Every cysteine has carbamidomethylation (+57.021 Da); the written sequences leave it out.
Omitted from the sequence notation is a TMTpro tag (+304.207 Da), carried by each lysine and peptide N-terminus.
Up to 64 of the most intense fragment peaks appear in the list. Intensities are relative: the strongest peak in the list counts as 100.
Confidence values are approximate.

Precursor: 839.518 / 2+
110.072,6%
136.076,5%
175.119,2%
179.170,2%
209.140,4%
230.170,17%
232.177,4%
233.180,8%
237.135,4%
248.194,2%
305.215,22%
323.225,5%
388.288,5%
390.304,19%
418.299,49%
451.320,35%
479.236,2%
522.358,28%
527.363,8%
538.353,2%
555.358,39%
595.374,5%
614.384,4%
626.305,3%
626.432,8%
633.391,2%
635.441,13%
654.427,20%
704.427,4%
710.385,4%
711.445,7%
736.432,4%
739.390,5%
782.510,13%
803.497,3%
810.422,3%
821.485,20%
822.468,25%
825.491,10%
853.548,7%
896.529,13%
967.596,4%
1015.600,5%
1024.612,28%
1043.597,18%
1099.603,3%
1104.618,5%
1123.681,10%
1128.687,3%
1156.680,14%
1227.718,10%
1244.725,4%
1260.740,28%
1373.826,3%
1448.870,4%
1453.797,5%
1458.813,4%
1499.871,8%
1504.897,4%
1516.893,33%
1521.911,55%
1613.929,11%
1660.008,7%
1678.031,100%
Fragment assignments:
- 451.320: y1
- 522.358: y2
- 635.441: y3
- 782.510: y4
- 853.548: y5
- 967.596: y6
- 1024.612: y7
- 1123.681: y8
- 1260.740: y9
- 418.299: b1
- 555.358: b2
- 654.427: b3
- 711.445: b4
- 825.491: b5
- 896.529: b6
- 1043.597: b7
- 1156.680: b8
- 1227.718: b9
- 390.304: a1
- 527.363: a2
- 626.432: a3
- 1015.600: a7
- 1128.687: a8
- 1678.031: precursor
- 209.140: internal HV-CO
- 237.135: internal HV
- 110.072: Imm-H
- 305.215: intact tag
Matches:
  IHVGNAFIAK	firm
Modifications: only the fixed ones
Elemental formula: C66[13C]14H130N16[15N]4O18
Calculated mass: 1677.0223 Da
Share of listed intensity explained: 65%
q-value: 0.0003
Protein's organism: Python bivittatus

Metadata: Sample source (organism): Python bivittatus. Sample conditions: material: heart ventricle tissue; mixed: pooled feeding timepoints (TMT multiplex). Digestion enzyme: trypsin. The mass spectrometer was Q Exactive HF-X. Multiply charged fragments may be listed at their singly charged m/z, since the data were charge-deconvoluted.